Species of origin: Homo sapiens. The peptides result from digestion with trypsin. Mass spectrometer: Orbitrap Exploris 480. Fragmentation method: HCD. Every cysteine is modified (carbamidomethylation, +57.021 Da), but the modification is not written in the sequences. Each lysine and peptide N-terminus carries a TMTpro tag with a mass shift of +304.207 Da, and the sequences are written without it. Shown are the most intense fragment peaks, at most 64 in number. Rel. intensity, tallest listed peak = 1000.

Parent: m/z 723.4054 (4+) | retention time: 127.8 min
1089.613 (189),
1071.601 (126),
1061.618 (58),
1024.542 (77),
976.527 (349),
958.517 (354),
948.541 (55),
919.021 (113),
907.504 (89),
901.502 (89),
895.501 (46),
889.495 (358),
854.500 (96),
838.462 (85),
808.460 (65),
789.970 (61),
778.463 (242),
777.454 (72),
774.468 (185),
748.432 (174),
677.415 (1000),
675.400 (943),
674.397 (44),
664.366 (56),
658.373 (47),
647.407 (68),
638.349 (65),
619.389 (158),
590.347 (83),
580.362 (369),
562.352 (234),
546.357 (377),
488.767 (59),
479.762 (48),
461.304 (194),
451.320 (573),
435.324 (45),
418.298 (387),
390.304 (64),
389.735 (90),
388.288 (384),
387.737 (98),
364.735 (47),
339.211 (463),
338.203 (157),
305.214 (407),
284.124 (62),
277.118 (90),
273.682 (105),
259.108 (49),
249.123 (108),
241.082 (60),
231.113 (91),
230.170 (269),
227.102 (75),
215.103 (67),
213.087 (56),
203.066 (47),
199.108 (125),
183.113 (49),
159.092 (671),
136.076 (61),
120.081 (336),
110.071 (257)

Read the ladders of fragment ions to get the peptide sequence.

With a charge of 4+, the precursor at m/z 723.4054 amounts to 2889.592 Da as a neutral molecule.

y ladder as read from the C-terminus, with water plus a proton (19.018) as the base:
y1 451.320: +432.302 = K(+304.21)
y2 580.362: +129.042 = E
y3 677.415: +97.053 = P
y4 778.463: +101.048 = T
y5 907.504: +129.041 = E
Delta mass, final y ion to intact peptide (MH+): 1983.10 = a gap, not read here

b series, reading in from the N-terminus, initial value a proton (1.007):
b1 418.298: +417.291 = L/I with the terminal +304.21
b2 546.357: +128.059 = Q
b3 675.400: +129.043 = E
b4 774.468: +99.068 = V
b5 889.495: +115.027 = D
b6 976.527: +87.032 = S
b7 1089.613: +113.086 = L/I

The complement of y 907.504 lies 894.49 from b 1089.613: a gap, not read here

Putting the steps together: LQEVDSL[gap 894.49]ETPEK. This is not a full sequence. Leu and Ile weigh the same, so both are written L.

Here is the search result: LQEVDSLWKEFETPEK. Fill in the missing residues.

894.49 = WK(+304.21)EF (calculated 894.492)
Its calculated mass is 2889.595 Da, and the precursor gives 2889.592.

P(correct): 99%
Assignments: 120.081 (immonium F) | 159.092 (immonium W) | 199.108 (TP internal) | 203.066 (DS internal) | 215.103 (VD internal) | 227.102 (PE internal) | 249.123 (EF-CO internal) | 259.108 (EF-H2O internal) | 277.118 (EF internal) | 305.214 (intact tag) | 339.211 (y3++) | 389.735 (y4++) | 390.304 (a1) | 418.298 (b1) | 451.320 (y1) | 546.357 (b2) | 562.352 (y2-H2O) | 580.362 (y2) | 619.389 (WK internal) | 647.407 (a3) | 658.373 (b3-NH3) | 675.400 (b3) | 677.415 (y3) | 748.432 (WKE internal) | 774.468 (b4) | 778.463 (y4) | 808.460 (y8++) | 838.462 (KEFE internal) | 854.500 (b9++) | 889.495 (b5) | 895.501 (WKEF internal) | 901.502 (y9++) | 907.504 (y5) | 919.021 (b10++) | 958.517 (b6-H2O) | 976.527 (b6) | 1061.618 (a7) | 1071.601 (b7-H2O) | 1089.613 (b7)